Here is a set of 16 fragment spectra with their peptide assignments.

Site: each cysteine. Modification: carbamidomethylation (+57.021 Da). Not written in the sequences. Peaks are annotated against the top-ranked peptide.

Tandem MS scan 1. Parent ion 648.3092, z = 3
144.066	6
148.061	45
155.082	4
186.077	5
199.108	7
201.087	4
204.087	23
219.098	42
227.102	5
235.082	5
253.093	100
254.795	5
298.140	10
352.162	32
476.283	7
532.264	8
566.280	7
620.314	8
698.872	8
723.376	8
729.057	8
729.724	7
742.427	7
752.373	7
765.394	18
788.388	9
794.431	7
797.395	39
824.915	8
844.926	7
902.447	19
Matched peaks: 148.061 y1, 219.098 y2, 253.093 b2, 352.162 b3, 620.314 b11(2+), 797.395 b15(2+), 201.087 y2-H2O, 235.082 b2-H2O, 788.388 b15-H2O(2+), 199.108 internal-PE-CO, 227.102 internal-PE, 298.140 internal-APE
Assignment: DHVTNLRKM[+15.9949]GAPEAGMAE (0.90)
Modifications: oxidation on M9; Error: +1.1 ppm; Matched intensity: 64%; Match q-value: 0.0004; Measured neutral mass: 1941.906 Da

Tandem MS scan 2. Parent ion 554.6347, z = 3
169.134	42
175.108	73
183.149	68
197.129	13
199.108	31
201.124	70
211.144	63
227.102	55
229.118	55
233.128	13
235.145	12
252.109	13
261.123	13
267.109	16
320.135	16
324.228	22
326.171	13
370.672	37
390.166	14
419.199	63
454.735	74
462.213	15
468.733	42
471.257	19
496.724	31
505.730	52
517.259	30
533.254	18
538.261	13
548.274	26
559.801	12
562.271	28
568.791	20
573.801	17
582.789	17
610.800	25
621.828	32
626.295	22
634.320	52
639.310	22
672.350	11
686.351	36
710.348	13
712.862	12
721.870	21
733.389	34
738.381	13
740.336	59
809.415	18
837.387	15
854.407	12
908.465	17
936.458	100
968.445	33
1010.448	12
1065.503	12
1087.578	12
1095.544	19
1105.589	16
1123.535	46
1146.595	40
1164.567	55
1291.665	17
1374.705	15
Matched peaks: 175.108 y2, 229.118 b2, 326.171 b3, 854.407 b7, 968.445 b8, 1065.503 b9, 533.254 b9(2+), 1164.567 b10, 582.789 b10(2+), 1374.705 b12, 201.124 a2
Assignment: VEPYEVHNPVPLIVG (0.99)
Modifications: none; Error: -0.1 ppm; Matched intensity: 20%; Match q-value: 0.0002; Measured neutral mass: 1660.882 Da

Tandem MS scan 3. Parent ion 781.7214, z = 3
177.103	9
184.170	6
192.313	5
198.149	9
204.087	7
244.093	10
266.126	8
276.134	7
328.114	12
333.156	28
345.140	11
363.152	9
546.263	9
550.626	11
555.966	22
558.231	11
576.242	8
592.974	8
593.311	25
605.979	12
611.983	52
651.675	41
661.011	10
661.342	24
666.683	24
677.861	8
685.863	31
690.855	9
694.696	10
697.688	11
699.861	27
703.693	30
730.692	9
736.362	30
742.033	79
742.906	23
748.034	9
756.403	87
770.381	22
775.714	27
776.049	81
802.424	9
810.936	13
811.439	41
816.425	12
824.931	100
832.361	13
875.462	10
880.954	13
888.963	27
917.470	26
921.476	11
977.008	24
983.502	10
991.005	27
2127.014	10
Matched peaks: 363.152 y3, 832.361 y7, 921.476 y15(2+), 546.263 b8(2+), 699.861 b11(2+), 756.403 b12(2+), 824.931 b13(2+), 888.963 b14(2+), 917.470 b15(2+), 991.005 b16(2+), 345.140 y3-H2O, 690.855 b11-H2O(2+), 816.425 b13-NH3(2+), 775.714 precursor-H2O(3+), 776.049 precursor-NH3(3+), 333.156 internal-QGF
Assignment: EKEDRRYNPPIIHQGFQDT (0.90)
Modifications: none; Error: +0.9 ppm; Matched intensity: 41%; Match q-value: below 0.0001; Measured neutral mass: 2342.142 Da

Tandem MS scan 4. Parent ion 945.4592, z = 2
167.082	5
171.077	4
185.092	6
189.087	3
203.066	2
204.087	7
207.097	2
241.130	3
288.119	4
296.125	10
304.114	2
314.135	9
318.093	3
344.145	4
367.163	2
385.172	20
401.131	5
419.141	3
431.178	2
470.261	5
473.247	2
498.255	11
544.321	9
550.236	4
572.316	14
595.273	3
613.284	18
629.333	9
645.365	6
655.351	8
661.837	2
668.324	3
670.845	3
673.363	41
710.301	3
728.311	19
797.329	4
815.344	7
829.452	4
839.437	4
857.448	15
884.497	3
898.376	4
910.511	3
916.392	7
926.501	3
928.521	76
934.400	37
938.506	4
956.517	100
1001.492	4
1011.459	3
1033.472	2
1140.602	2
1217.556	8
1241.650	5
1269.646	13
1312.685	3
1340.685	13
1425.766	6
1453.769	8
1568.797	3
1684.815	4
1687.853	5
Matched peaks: 207.097 y2, 550.236 y5, 934.400 y9, 1033.472 y10, 1217.556 y12, 473.247 b4, 572.316 b5, 673.363 b6, 857.448 b8, 956.517 b9, 1140.602 b11, 1269.646 b12, 1340.685 b13, 670.845 b13(2+), 1453.769 b14, 1568.797 b15, 189.087 y2-H2O, 304.114 y3-H2O, 419.141 y4-H2O, 916.392 y9-H2O, 241.130 b2-NH3, 655.351 b6-H2O, 839.437 b8-H2O, 938.506 b9-H2O, 661.837 b13-H2O(2+), 544.321 a5, 645.365 a6, 829.452 a8, 928.521 a9, 1241.650 a12, 1312.685 a13, 1425.766 a14, 167.082 internal-PS-H2O, 185.092 internal-PS, 203.066 internal-DS, 288.119 internal-SEA, 296.125 internal-PSE-H2O, 314.135 internal-PSE, 318.093 internal-DDS, 344.145 internal-LDD, 385.172 internal-PSEA, 431.178 internal-LDDS, 498.255 internal-PSEAL, 613.284 internal-PSEALD
Assignment: TRSQVTPSVPSEALDDST (0.99)
Modifications: none; Error: +1.3 ppm; Matched intensity: 83%; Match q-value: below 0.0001; Measured neutral mass: 1888.904 Da

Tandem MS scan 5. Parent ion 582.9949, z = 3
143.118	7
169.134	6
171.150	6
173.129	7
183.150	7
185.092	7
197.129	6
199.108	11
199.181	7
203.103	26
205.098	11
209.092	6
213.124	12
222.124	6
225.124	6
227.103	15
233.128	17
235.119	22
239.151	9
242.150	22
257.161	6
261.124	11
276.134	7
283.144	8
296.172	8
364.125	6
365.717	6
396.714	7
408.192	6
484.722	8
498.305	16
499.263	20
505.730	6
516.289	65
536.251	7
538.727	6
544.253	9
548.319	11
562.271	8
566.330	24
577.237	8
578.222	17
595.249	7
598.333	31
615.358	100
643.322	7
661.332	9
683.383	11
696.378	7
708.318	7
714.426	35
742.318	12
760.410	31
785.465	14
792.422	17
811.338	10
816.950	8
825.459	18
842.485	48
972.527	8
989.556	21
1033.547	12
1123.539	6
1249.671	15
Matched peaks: 516.289 y5, 615.358 y6, 714.426 y7, 785.465 y8, 842.485 y9, 989.556 y10, 1249.671 y12, 242.150 b2, 498.305 b4, 1033.547 b9, 499.263 y5-NH3, 598.333 y6-NH3, 825.459 y9-NH3, 972.527 y10-NH3, 225.124 b2-NH3, 205.098 internal-FG, 233.128 internal-PY-CO, 257.161 internal-QK, 261.124 internal-PY, 276.134 internal-FGA, 408.192 internal-PYF, 536.251 internal-QPYF
Assignment: LQKQPYFGAVVGRVAN (0.99)
Modifications: none; Error: +3.0 ppm; Matched intensity: 54%; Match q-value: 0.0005; Measured neutral mass: 1745.963 Da

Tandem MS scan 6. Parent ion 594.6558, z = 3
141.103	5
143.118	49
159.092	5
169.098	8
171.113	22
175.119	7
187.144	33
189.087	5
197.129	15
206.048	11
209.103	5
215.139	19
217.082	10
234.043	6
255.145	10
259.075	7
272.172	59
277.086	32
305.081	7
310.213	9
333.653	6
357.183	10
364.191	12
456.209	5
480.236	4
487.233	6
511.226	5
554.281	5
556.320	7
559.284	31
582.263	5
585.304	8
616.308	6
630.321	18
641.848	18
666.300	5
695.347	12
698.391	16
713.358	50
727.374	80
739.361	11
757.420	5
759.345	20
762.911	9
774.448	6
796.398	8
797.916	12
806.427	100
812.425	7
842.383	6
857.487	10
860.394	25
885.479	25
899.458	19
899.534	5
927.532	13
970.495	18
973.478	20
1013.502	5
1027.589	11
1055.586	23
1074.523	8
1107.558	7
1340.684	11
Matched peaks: 175.119 y1, 272.172 y2, 559.284 y5, 630.321 y6, 727.374 y7, 364.191 y7(2+), 1013.502 y10, 585.304 y11(2+), 641.848 y12(2+), 698.391 y13(2+), 762.911 y14(2+), 806.427 y15(2+), 171.113 b2, 927.532 b9, 1055.586 b10, 255.145 y2-NH3, 797.916 y15-NH3(2+), 143.118 a2, 899.534 a9, 1027.589 a10, 141.103 internal-PA-CO, 169.098 internal-PA, 189.087 internal-SE-CO, 217.082 internal-SE, 456.209 internal-PASAE
Assignment: AVSELLRSAQPASAEPR (0.99)
Modifications: none; Error: +1.4 ppm; Matched intensity: 53%; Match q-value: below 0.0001; Measured neutral mass: 1780.946 Da

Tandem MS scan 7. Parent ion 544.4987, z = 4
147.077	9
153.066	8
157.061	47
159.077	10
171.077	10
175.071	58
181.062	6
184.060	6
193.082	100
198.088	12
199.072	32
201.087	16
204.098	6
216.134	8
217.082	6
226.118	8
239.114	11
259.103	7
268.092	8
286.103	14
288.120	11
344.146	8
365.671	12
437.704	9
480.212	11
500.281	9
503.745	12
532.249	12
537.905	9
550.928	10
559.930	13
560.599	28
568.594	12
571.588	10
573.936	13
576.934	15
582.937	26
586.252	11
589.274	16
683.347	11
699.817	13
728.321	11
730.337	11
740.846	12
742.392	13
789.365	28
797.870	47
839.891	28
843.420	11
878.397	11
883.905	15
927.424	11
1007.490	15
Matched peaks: 193.082 y2, 500.281 b4, 730.337 b6, 365.671 b6(2+), 843.420 b7, 503.745 b8(2+), 740.846 b13(2+), 797.870 b14(2+), 532.249 b14(3+), 927.424 b17(2+), 175.071 y2-H2O, 226.118 b2-NH3, 159.077 internal-SA, 199.072 internal-ES-H2O, 201.087 internal-AE, 217.082 internal-ES, 259.103 internal-SGN, 288.120 internal-SAE, 344.146 internal-DDL
Assignment: KNEKDDLYKDSSGNTSAESS (0.90)
Modifications: none; Error: +2.1 ppm; Matched intensity: 45%; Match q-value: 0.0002; Measured neutral mass: 2173.966 Da

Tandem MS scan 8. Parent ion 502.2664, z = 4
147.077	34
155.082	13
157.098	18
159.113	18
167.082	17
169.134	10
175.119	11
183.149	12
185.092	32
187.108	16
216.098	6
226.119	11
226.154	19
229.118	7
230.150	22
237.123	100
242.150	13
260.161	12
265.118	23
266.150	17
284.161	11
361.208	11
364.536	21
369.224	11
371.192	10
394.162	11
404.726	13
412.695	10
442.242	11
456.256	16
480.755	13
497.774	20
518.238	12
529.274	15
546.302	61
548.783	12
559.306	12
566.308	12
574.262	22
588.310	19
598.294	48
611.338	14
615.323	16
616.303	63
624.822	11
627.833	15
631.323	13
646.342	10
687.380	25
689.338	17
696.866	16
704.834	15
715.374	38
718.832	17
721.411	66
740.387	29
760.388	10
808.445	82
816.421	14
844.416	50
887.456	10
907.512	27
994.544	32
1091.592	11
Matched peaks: 260.161 y2, 721.411 y6, 361.208 y6(2+), 808.445 y7, 404.726 y7(2+), 907.512 y8, 994.544 y9, 497.774 y9(2+), 1091.592 y10, 546.302 y10(2+), 364.536 y10(3+), 646.342 y12(2+), 442.242 b4, 529.274 b5, 616.303 b6, 715.374 b7, 844.416 b8, 242.150 y2-H2O, 598.294 b6-H2O, 588.310 a6, 687.380 a7, 816.421 a8, 157.098 internal-PS-CO, 159.113 internal-VS-CO, 167.082 internal-PS-H2O, 185.092 internal-PS, 187.108 internal-VS, 229.118 internal-EV, 266.150 internal-PSV-H2O, 284.161 internal-PSV, 371.192 internal-PSVS
Assignment: GREVSSVEAPSVSPARHQL (0.99)
Modifications: none; Error: +1.2 ppm; Matched intensity: 58%; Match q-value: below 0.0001; Measured neutral mass: 2005.036 Da

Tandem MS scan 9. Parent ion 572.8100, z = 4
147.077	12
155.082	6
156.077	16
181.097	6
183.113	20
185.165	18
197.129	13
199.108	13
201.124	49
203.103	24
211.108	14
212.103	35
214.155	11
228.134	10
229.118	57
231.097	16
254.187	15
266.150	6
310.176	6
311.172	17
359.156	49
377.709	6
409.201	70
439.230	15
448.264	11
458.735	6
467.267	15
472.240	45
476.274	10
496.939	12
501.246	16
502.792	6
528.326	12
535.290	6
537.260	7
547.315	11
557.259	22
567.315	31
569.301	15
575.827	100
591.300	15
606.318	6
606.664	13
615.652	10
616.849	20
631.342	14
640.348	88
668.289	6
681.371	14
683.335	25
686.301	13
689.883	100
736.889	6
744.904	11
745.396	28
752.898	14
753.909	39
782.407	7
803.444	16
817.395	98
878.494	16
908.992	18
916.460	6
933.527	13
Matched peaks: 147.077 y1, 528.326 y4, 448.264 y7(2+), 547.315 y9(2+), 575.827 y10(2+), 640.348 y11(2+), 689.883 y12(2+), 753.909 y13(2+), 803.444 y14(2+), 908.992 y16(2+), 231.097 b2, 359.156 b3, 472.240 b4, 683.335 b6, 782.407 b7, 878.494 y7-NH3, 567.315 y10-NH3(2+), 631.342 y11-H2O(2+), 681.371 y12-NH3(2+), 744.904 y13-H2O(2+), 745.396 y13-NH3(2+), 203.103 a2, 155.082 internal-GP, 181.097 internal-PT-H2O, 199.108 internal-PT, 201.124 internal-VE-CO, 211.108 internal-VE-H2O, 212.103 internal-PN, 228.134 internal-VQ, 229.118 internal-VE, 311.172 internal-PNV, 439.230 internal-PNVQ
Assignment: TEQLPNVQVEGPTPNRPRKQ (0.99)
Modifications: none; Error: +3.3 ppm; Matched intensity: 64%; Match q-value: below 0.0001; Measured neutral mass: 2287.211 Da

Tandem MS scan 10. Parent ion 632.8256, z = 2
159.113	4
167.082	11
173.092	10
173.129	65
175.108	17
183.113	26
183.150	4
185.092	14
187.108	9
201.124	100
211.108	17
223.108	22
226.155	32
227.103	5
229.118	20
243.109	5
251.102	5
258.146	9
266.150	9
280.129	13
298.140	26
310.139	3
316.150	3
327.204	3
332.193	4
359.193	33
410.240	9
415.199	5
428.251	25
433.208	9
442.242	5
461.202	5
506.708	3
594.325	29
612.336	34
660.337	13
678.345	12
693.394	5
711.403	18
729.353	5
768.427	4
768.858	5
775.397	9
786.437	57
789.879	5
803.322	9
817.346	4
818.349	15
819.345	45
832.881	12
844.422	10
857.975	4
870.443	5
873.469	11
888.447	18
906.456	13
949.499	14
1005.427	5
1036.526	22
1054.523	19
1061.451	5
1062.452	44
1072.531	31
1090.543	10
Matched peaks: 175.108 y2, 359.193 y4, 786.437 y8, 949.499 y9, 1036.526 y10, 229.118 b2, 316.150 b3, 906.456 b8, 1090.543 b10, 768.427 y8-H2O, 211.108 b2-H2O, 298.140 b3-H2O, 461.202 b4-H2O, 888.447 b8-H2O, 1072.531 b10-H2O, 201.124 a2, 327.204 internal-PKT, 428.251 internal-PKTT, 612.336 internal-PKTTPS
Assignment: EVSYPKTTPSVG (0.90)
Modifications: none; Error: +1.6 ppm; Matched intensity: 44%; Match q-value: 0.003; Measured neutral mass: 1263.637 Da

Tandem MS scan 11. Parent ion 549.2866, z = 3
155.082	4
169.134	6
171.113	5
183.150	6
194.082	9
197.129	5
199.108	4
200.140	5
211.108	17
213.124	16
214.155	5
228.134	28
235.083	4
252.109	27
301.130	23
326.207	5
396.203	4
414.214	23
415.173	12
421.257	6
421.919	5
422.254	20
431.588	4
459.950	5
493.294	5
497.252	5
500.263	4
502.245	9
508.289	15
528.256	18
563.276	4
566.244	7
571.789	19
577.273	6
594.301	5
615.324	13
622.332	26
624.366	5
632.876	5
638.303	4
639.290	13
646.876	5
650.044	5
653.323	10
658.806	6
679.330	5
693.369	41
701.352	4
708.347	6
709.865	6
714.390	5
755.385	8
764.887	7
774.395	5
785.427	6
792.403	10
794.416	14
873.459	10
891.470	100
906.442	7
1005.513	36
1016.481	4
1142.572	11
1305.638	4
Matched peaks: 421.257 y3, 508.289 y4, 622.332 y5, 693.369 y6, 794.416 y7, 891.470 y8, 1005.513 y9, 1142.572 y10, 571.789 y10(2+), 1305.638 y11, 653.323 y11(2+), 709.865 y12(2+), 228.134 b2, 755.385 b6, 764.887 b13(2+), 873.459 y8-H2O, 563.276 y10-NH3(2+), 701.352 y12-NH3(2+), 211.108 b2-NH3, 200.140 a2, 171.113 internal-PT-CO, 199.108 internal-PT, 252.109 internal-HN, 301.130 internal-YH, 414.214 internal-IYH, 415.173 internal-YHN, 528.256 internal-IYHN
Assignment: VQIYHNPTANSFRV (0.99)
Modifications: none; Error: +0.4 ppm; Matched intensity: 67%; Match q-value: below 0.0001; Measured neutral mass: 1644.838 Da

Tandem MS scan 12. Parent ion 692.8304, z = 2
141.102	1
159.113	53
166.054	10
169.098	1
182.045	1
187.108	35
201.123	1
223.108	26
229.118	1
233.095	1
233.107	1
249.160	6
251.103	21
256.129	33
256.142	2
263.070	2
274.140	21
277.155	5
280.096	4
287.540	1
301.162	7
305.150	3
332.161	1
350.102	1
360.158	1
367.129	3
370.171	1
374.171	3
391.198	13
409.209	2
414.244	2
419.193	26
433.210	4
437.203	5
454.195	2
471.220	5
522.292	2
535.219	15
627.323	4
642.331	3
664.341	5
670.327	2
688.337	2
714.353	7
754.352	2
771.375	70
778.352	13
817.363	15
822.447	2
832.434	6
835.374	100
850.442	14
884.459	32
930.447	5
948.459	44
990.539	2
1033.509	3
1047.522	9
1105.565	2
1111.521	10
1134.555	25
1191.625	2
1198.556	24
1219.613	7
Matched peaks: 166.054 y1, 280.096 y2, 367.129 y3, 535.219 y5, 778.352 y7, 835.374 y8, 948.459 y9, 1111.521 y10, 1198.556 y11, 187.108 b2, 274.140 b3, 437.203 b4, 850.442 b8, 1105.565 b11, 1219.613 b12, 263.070 y2-NH3, 350.102 y3-NH3, 471.220 y5-CH4SO, 627.323 y6-CH4SO, 714.353 y7-CH4SO, 771.375 y8-CH4SO, 817.363 y8-H2O, 884.459 y9-CH4SO, 930.447 y9-H2O, 1047.522 y10-CH4SO, 1134.555 y11-CH4SO, 169.098 b2-H2O, 256.129 b3-H2O, 419.193 b4-H2O, 832.434 b8-H2O, 159.113 a2, 409.209 a4, 822.447 a8, 223.108 internal-SY-CO, 249.160 internal-YI-CO, 251.103 internal-SY, 277.155 internal-YI, 301.162 internal-GSR, 370.171 internal-PASN, 414.244 internal-IGSR
Assignment: SVSYIGSRPASNM[+15.9949] (0.99)
Modifications: oxidation on M13; Error: +0.7 ppm; Matched intensity: 92%; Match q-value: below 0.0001; Measured neutral mass: 1383.646 Da

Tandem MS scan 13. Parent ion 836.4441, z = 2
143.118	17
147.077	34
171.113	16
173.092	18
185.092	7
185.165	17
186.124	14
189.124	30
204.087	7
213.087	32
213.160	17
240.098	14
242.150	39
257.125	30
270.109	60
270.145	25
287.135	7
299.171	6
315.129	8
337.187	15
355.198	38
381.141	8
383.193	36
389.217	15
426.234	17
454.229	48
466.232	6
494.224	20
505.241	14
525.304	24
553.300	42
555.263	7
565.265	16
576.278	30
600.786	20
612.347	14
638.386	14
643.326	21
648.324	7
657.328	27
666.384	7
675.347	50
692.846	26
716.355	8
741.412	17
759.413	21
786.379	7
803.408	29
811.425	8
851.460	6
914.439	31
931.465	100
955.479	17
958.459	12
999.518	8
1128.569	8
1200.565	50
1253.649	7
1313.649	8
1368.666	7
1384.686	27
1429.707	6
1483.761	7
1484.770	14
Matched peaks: 189.124 y2, 741.412 y8, 505.241 b5, 576.278 b6, 675.347 b7, 803.408 b8, 931.465 b9, 466.232 b9(2+), 1200.565 b12, 600.786 b12(2+), 1313.649 b13, 657.328 b13(2+), 1384.686 b14, 692.846 b14(2+), 1483.761 b15, 171.113 y2-H2O, 851.460 y9-H2O, 786.379 b8-NH3, 914.439 b9-NH3, 648.324 b13-H2O(2+), 242.150 internal-GLA, 270.109 internal-PDG, 299.171 internal-AVQ, 383.193 internal-PDGL, 454.229 internal-PDGLA, 553.300 internal-PDGLAV
Assignment: GDFGKAVQQPDGLAVLG (0.90)
Modifications: none; Error: +6.5 ppm; Matched intensity: 56%; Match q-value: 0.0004; Measured neutral mass: 1670.874 Da

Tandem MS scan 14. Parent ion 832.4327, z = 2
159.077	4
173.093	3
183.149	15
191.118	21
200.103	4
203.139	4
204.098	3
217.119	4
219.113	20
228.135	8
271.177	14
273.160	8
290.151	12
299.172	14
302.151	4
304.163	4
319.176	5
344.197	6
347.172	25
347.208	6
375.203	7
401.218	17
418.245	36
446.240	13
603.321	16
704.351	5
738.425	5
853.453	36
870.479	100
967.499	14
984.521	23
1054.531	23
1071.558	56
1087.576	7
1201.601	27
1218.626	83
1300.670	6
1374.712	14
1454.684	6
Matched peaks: 204.098 y2, 603.321 y6, 870.479 y9, 984.521 y10, 1071.558 y11, 1218.626 y12, 1374.712 y14, 219.113 b2, 290.151 b3, 347.172 b4, 446.240 b5, 853.453 y9-NH3, 967.499 y10-NH3, 1054.531 y11-NH3, 1201.601 y12-NH3, 1300.670 b13-H2O, 191.118 a2, 319.176 a4, 418.245 a5, 173.093 internal-TA, 200.103 internal-AAG, 228.135 internal-AGV, 299.172 internal-AAGV, 375.203 internal-AGVF
Assignment: FAAGVFSNPAVRTAAAN (0.99)
Modifications: none; Error: +1.8 ppm; Matched intensity: 84%; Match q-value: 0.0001; Measured neutral mass: 1662.851 Da

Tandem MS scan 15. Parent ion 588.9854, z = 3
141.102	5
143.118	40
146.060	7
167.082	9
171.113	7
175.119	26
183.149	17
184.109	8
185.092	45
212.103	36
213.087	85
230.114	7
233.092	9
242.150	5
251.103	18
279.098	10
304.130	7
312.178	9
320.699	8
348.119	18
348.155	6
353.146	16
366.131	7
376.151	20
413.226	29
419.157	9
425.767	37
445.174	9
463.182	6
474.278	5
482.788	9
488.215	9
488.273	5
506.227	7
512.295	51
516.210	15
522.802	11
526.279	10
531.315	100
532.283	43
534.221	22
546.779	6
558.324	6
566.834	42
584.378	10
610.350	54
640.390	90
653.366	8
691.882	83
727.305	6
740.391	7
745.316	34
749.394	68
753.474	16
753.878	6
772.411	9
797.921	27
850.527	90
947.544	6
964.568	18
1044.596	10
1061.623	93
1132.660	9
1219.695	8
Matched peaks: 175.119 y1, 312.178 y2, 413.226 y3, 512.295 y4, 640.390 y5, 320.699 y5(2+), 753.474 y6, 850.527 y7, 425.767 y7(2+), 964.568 y8, 482.788 y8(2+), 1061.623 y9, 531.315 y9(2+), 1132.660 y10, 566.834 y10(2+), 1219.695 y11, 610.350 y11(2+), 691.882 y12(2+), 749.394 y13(2+), 797.921 y14(2+), 532.283 y14(3+), 171.113 b2, 947.544 y8-NH3, 474.278 y8-NH3(2+), 1044.596 y9-NH3, 522.802 y9-NH3(2+), 558.324 y10-NH3(2+), 740.391 y13-H2O(2+), 143.118 a2, 184.109 internal-PN-CO, 185.092 internal-PD-CO, 212.103 internal-PN, 213.087 internal-PD, 233.092 internal-YS-H2O, 251.103 internal-YS, 279.098 internal-DY, 348.119 internal-DYS-H2O, 366.131 internal-DYS, 376.151 internal-PDY, 463.182 internal-PDYS, 534.221 internal-PDYSA
Assignment: GLPDYSAPNPIKVTHR (0.99)
Modifications: none; Error: +1.4 ppm; Matched intensity: 85%; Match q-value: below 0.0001; Measured neutral mass: 1763.934 Da

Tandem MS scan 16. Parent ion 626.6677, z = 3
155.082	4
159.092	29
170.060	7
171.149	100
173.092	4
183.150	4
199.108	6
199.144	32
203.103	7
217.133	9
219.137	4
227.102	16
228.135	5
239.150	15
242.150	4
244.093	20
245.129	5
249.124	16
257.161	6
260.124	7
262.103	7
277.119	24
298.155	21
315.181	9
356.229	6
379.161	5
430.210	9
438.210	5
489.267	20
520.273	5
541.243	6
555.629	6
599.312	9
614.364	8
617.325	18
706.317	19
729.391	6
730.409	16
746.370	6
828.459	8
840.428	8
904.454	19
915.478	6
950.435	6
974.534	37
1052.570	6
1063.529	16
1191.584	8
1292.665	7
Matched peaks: 262.103 y2, 489.267 y4, 617.325 y5, 730.409 y6, 974.534 y8, 840.428 y13(2+), 199.144 b2, 904.454 b7, 244.093 y2-H2O, 599.312 y5-H2O, 171.149 a2, 217.133 internal-PF-CO, 228.135 internal-VQ, 242.150 internal-IQ, 245.129 internal-PF, 249.124 internal-FE-CO, 257.161 internal-QK, 277.119 internal-FE, 315.181 internal-WK, 356.229 internal-QKV, 430.210 internal-WKD, 614.364 internal-PFIQK, 159.092 imm. W
Assignment: VVFEWKDPFIQKVQD (0.90)
Modifications: none; Error: +4.8 ppm; Matched intensity: 67%; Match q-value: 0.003; Measured neutral mass: 1876.981 Da

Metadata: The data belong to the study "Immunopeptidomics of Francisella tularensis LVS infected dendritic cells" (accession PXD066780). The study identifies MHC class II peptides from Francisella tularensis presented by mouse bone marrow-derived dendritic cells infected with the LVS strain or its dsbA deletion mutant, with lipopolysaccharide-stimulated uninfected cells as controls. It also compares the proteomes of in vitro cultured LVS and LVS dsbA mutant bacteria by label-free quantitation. MHC-II (I-Ab) complexes were immunoprecipitated with Y-3P antibody, acid-eluted and cleaned by SCX and C18 solid-phase extraction. Bacterial pellets were lysed in SDC and digested with Lys-C/trypsin. Nano-LC C18 reversed phase with positive-mode HCD DDA on a Q Exactive. Was there a digestion step? No, the peptides were measured without protease treatment. Instrument for these spectra: Q Exactive.